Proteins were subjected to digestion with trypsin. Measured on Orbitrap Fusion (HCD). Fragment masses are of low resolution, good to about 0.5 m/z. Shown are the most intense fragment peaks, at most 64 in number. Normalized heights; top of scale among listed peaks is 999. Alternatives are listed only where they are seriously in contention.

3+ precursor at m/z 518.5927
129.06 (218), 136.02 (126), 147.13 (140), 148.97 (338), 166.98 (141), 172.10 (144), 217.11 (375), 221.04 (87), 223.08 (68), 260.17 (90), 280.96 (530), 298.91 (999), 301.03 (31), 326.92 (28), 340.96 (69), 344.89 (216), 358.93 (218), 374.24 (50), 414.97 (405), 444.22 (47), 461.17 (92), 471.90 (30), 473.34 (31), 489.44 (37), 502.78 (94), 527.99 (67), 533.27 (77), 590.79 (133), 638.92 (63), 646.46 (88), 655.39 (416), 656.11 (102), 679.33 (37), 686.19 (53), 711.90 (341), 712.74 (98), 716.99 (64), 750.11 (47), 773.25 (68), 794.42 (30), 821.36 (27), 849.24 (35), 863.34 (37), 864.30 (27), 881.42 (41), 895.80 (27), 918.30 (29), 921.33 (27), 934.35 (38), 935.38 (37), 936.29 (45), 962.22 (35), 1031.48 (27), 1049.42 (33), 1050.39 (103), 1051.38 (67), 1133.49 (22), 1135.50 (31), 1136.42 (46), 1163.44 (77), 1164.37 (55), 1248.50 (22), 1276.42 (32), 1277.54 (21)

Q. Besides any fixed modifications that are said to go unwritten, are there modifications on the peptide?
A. No reportable modification.

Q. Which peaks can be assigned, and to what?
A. 129.06 is y1-H2O, 147.13 is y1, 217.11 is a2, 260.17 is y2, 280.96 is y5 2+, 444.22 is y4-NH3, 461.17 is y4, 533.27 is y9 2+, 590.79 is y10 2+ or b10 2+, 646.46 is y11-H2O 2+, 655.39 is y11 2+, 711.90 is y12 2+, 794.42 is y7

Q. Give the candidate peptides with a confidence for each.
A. MLEDRDSFVSNLK, 0.99

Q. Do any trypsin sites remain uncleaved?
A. Cleavage did not occur after R5; the total is 1.

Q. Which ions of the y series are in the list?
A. y1, y2, y4, y5, y7, y9, y11 and y12.

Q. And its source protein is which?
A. Eukaryotic translation initiation factor 3 subunit A (eif3a, A2VD00), residues 753 to 765; it is shared, with other genes numbering 1.

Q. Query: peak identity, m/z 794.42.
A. The peak at m/z 794.42 is y7: the last 7 residues (SFVSNLK), charge 1+.